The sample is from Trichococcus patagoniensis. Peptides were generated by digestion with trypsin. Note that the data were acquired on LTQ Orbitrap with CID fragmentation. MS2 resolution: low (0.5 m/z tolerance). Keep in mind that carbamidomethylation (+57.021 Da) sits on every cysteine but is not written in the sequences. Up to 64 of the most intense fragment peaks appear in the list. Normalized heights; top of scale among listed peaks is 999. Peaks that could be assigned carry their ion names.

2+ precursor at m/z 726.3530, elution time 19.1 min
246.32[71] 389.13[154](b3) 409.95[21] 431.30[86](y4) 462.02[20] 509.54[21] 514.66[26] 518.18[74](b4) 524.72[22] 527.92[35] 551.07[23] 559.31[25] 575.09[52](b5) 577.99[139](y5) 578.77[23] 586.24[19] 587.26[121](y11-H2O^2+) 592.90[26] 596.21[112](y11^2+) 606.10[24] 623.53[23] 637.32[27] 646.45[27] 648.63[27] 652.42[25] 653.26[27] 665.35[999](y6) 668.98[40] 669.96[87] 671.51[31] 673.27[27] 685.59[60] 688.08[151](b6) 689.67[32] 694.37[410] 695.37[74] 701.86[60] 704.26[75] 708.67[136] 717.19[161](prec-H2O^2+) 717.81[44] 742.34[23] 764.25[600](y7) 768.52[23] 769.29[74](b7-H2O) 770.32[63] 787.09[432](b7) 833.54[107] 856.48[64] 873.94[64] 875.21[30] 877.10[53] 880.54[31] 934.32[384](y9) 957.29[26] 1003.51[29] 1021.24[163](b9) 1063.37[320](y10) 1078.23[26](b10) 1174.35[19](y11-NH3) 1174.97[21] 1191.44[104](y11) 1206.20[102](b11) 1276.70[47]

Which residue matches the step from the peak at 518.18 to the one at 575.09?
Observed 56.91, residue mass 57.02, matched to glycine (G).

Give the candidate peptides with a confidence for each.
M(ox)LQEGLVSM(ox)GQAR
Confidence in the match: 0.99